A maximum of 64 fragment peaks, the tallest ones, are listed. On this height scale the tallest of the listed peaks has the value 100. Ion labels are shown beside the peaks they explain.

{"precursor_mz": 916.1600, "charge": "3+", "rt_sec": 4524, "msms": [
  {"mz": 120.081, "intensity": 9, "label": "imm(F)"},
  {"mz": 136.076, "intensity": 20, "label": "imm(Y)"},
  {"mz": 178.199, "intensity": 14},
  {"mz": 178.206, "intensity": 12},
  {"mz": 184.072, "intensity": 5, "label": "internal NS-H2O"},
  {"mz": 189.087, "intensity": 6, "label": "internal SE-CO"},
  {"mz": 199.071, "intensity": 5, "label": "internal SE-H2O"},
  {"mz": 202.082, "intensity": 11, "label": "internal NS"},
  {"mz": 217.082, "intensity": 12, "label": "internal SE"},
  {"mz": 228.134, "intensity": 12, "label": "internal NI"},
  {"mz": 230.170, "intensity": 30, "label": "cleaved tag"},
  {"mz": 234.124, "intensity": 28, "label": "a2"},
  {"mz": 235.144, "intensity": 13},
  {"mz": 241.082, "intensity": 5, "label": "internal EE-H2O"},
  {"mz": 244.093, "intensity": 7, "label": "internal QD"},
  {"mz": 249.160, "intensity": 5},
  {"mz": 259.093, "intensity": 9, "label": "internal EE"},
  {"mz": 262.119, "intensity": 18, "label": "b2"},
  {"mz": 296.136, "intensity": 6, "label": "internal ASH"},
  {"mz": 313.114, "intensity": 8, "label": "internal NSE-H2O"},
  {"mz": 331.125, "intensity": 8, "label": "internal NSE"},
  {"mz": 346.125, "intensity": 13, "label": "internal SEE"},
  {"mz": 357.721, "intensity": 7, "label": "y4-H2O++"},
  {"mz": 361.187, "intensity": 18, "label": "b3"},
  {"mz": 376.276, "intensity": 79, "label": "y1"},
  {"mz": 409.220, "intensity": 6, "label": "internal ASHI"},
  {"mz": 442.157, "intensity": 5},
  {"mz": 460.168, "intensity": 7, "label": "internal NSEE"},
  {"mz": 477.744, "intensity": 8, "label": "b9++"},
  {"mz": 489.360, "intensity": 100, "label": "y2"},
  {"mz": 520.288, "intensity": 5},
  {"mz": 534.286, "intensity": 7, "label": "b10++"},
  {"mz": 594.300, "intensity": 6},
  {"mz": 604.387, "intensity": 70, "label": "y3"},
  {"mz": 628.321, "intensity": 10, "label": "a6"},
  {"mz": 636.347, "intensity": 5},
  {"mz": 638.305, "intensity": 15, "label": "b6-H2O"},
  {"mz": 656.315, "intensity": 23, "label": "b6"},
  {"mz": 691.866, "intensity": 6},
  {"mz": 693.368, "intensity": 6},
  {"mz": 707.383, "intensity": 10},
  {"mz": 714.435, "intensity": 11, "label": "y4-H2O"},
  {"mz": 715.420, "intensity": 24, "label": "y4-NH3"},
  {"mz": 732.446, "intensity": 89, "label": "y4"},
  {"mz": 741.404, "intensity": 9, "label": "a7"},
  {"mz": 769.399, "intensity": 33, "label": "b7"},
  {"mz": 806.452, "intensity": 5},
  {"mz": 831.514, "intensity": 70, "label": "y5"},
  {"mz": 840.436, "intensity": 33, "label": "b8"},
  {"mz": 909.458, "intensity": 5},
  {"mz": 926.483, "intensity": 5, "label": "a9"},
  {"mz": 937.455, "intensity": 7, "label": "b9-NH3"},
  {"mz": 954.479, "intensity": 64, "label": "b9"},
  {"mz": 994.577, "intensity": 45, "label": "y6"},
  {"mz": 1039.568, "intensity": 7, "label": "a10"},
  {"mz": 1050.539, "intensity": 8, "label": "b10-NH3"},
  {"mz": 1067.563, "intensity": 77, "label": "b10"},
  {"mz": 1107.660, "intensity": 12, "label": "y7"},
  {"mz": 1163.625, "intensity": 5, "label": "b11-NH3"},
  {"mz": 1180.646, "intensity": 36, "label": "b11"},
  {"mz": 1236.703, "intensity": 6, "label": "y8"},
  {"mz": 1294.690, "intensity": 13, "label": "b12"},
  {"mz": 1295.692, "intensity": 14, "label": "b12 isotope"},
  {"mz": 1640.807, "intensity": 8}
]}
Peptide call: NFVASHIANILNSEELYVQDLK[+229.1629]
Conf.: almost certain
Modifications: a TMT 6/10/11-plex tag on K22
Molecular formula: C121[13C]4H197N30[15N]O38
Precursor mass error: +1.5 ppm
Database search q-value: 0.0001
From protein: Apolipoprotein B-100 (Apob, E9Q414)
Order not shown by the fragments: N1-F2, A4-H6, S13-E14

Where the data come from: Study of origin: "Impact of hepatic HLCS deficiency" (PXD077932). The sample material stems from Mus musculus. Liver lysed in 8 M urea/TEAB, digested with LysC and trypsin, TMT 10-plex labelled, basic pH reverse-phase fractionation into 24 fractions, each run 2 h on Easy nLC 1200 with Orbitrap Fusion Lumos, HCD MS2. Conditions of this sample: run type: fraction series; material: liver; genotype: Hlcs floxed; time: 24 h fasted; tmt mix: eGFP-injected control and iCre-injected Hlcs liver knockout; fraction: 6. Protease used: trypsin. MS/MS on Orbitrap Fusion Lumos, fragmentation by HCD.